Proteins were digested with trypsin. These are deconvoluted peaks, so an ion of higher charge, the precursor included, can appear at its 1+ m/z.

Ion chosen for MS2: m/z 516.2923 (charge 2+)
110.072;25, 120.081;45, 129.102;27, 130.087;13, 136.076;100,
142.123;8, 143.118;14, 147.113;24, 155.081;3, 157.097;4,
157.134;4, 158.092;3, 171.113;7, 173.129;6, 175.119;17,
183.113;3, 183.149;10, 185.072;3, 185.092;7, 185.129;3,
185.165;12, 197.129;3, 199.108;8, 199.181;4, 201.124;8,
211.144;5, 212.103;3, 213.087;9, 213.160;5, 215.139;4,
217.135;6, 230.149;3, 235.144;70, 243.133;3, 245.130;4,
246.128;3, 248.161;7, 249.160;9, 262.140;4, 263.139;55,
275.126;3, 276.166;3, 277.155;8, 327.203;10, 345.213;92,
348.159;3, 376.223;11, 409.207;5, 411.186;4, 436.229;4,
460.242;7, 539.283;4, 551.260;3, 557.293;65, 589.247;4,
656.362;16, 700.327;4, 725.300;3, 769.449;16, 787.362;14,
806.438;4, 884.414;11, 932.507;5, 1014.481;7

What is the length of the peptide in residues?
9 residues long.

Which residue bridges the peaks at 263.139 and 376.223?
Gap of 113.084 observed, consistent with residue mass 113.084 for leucine or isoleucine (L/I).

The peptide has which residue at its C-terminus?
It is lysine (K).

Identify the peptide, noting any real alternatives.
#1 VYLVPDPTK (99%)

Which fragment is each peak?
imm(Y) at 136.076 | y3 at 345.213 | a2 at 235.144 | y5 at 557.293 | b2 at 263.139 | y1-H2O at 129.102 | y1 at 147.113 | y6 at 656.362 | y7 at 769.449 | y1-NH3 at 130.087 | internal LV-CO at 185.165 | b3 at 376.223 | y3-H2O at 327.203 | internal YL-CO at 249.160 | internal PD at 213.087 | internal YL at 277.155 | internal PT at 199.108 | y2 at 248.161 | y4 at 460.242 | internal PD-CO at 185.092 | internal PT-CO at 171.113 | internal LV at 213.160 | internal VPDP at 409.207 | y8 at 932.507 | internal PDPT at 411.186 | y5-H2O at 539.283 | b2-H2O at 245.130 | internal VP at 197.129 | y2-H2O at 230.149

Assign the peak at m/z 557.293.
m/z 557.293 = y5; the last 5 residues (PDPTK), charge 1+.

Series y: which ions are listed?
y1, y2, y3, y4, y5, y6, y7 and y8.

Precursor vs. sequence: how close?
The calculated m/z equals 516.2922; accordingly, the error equals +0.1 ppm.

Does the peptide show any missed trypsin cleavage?
Count: 0.